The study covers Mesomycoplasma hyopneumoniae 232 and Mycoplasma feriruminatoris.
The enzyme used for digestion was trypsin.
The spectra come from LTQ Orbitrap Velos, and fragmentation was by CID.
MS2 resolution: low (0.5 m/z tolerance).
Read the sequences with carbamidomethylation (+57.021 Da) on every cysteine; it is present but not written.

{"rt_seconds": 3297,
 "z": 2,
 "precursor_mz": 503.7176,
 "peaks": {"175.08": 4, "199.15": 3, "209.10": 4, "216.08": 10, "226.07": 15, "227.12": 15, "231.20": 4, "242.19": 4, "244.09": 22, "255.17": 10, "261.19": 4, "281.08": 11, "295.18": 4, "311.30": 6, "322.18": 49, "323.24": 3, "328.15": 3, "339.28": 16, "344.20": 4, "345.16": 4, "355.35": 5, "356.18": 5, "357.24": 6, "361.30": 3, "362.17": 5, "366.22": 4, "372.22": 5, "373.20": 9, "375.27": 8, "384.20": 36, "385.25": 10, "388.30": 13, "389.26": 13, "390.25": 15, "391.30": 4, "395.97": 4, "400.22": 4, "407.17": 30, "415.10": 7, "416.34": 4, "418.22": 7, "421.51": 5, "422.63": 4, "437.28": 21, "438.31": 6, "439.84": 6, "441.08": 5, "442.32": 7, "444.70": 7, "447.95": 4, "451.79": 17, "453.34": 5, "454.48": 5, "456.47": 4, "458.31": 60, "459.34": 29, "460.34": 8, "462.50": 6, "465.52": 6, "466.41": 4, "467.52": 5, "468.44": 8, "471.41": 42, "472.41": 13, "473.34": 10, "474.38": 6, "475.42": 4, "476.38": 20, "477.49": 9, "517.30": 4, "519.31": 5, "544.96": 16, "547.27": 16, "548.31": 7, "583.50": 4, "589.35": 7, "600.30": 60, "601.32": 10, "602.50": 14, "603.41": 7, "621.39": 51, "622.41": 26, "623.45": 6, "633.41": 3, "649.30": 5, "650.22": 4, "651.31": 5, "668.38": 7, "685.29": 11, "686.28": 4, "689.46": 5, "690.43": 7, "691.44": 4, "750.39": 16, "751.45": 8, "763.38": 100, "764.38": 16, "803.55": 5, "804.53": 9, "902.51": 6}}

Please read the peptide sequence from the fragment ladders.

Neutral mass 1005.421 Da (precursor m/z 503.7176, 2+).

y series, read from the C-terminus, beginning at water plus a proton (19.018):
y1 175.08: +156.06 = R
y2 322.18: +147.10 = F
y3 437.28: +115.10 = D
y4 600.30: +163.02 = Y
y5 763.38: +163.08 = Y
Last y ion to MH+: 243.05 = a gap that fits D + K/Q, or E + N, or G + W, or R + S (order open)

b ladder as read from the N-terminus, with a proton (1.007) as the base:
b2 244.09: +243.08 = a gap that fits D + K/Q, or E + N, or G + W, or R + S (order open)
b3 407.17: +163.08 = Y
b5 685.29: +278.12 = a gap that fits D + Y, or F + M, or M + M(+15.99) (order open)
From the final b ion to the whole peptide (MH+ minus water): 303.13 = a gap that fits F + R, or M(+15.99) + R (order open)

Reading, N- to C-terminus: [gap 243.08]YYDFR (unresolved stretches are given as masses).

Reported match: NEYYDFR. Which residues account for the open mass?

243.08 = NE (calculated 243.086)
Total: 1005.419 Da calculated, 1005.421 Da from the precursor.

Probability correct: 99%
Peak assignments:
y5: 763.38
y4: 600.30
y2: 322.18
b3: 407.17
b2: 244.09
y3: 437.28
y5 13C: 764.38
b2-H2O: 226.07
b5: 685.29
y4 13C: 601.32
a2: 216.08
y3 13C: 438.31
y1: 175.08
b5 13C: 686.28